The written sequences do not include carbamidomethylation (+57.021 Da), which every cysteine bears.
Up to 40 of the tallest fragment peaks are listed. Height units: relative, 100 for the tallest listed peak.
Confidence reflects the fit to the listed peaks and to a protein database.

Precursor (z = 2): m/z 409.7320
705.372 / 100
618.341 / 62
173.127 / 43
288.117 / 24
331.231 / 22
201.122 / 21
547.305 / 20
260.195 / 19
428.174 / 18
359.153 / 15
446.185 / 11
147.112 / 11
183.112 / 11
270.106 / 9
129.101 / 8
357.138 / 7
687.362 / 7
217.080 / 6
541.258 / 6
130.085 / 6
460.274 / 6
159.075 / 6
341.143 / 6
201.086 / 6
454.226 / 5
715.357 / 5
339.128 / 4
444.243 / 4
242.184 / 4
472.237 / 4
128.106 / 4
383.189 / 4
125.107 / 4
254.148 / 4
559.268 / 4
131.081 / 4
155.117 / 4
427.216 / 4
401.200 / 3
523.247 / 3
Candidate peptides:
  ISASEALK, 99%
Elemental formula: C35H63N9O13
Calculated monoisotopic mass: 817.4545 Da
Precursor mass error: -6.2 ppm
Bond coverage: 7 of 7
Measured neutral mass: 817.449 Da
Residues whose order the peaks leave open: none
Matched peaks:
y1-H2O	129.101
y1-NH3	130.085
SA-CO internal	131.081
y1	147.112
SA internal	159.075
a2	173.127
b2-H2O	183.112
EA internal	201.086
b2	201.122
SE internal	217.080
y2-H2O	242.184
b3-H2O	254.148
y2	260.195
ASE-H2O internal	270.106
ASE internal	288.117
y3	331.231
ASEA internal	359.153
SEAL internal	401.200
y4	460.274
b6-H2O	541.258
y5	547.305
b6	559.268
y6	618.341
y7-H2O	687.362
y7	705.372

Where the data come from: Sample organism: Homo sapiens. Proteins were proteolysed with trypsin. Fragmentation was done with HCD.